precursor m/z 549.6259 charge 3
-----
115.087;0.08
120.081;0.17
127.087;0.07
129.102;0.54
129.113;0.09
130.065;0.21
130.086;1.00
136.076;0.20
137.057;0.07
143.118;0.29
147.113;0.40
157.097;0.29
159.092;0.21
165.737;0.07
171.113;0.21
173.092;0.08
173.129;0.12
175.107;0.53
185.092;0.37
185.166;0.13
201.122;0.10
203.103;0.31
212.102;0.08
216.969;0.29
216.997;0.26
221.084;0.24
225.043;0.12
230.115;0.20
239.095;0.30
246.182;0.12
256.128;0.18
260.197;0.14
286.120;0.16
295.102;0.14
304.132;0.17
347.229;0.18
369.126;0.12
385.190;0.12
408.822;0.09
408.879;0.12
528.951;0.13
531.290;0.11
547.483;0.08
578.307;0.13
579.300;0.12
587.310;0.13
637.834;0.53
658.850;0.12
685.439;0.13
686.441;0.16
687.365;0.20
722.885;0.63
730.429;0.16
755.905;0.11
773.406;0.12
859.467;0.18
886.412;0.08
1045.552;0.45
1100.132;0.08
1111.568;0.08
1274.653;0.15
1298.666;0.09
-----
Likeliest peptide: TTAVTQWEQRWIK
Assignment confidence: high
Competing matches: none
Calculated monoisotopic mass: 1645.8576 Da
Share of listed intensity explained: 60%
Bonds covered: 10 of 12
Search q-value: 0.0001
Protein match: Mediator of RNA polymerase II transcription subunit 16 (Med16, Q6PGF3)
Marked peaks: 129.102 = y1-H2O | 129.113 = imm. R | 130.086 = y1-NH3 | 143.118 = int AV-CO | 147.113 = y1 | 159.092 = imm. W | 171.113 = int AV | 173.092 = int TA | 173.129 = int VT-CO | 175.107 = a2 | 185.092 = b2-H2O | 201.122 = int VT | 203.103 = b2 | 212.102 = int TQ-H2O | 230.115 = int TQ | 256.128 = b3-H2O | 260.197 = y2 | 578.307 = y8-H2O++ | 587.310 = y8++ | 637.834 = y9++ | 687.365 = y10++ | 722.885 = y11++ | 730.429 = y5 | 773.406 = y12++ | 859.467 = y6 | 1045.552 = y7 | 1274.653 = y9

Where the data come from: Sample origin: Mus musculus. NP40 lysis; anti-ARAF immunoprecipitation with protein-A magnetic beads; on-bead trypsin/LysC digestion; C18 StageTip desalting; nanoLC on a 50 cm C18 column; Q Exactive HF-X, data-dependent top-20 HCD, label-free. Experimental condition: strain: NRAS-mutated mouse melanoma cells; material: cultured melanoma cells; medium: HAM F-12 with 10% fetal bovine serum; extract: anti-ARAF immunoprecipitation, on-bead tryptic digest. Digestion enzyme: trypsin. Data were collected with HCD fragmentation on Q Exactive HF-X.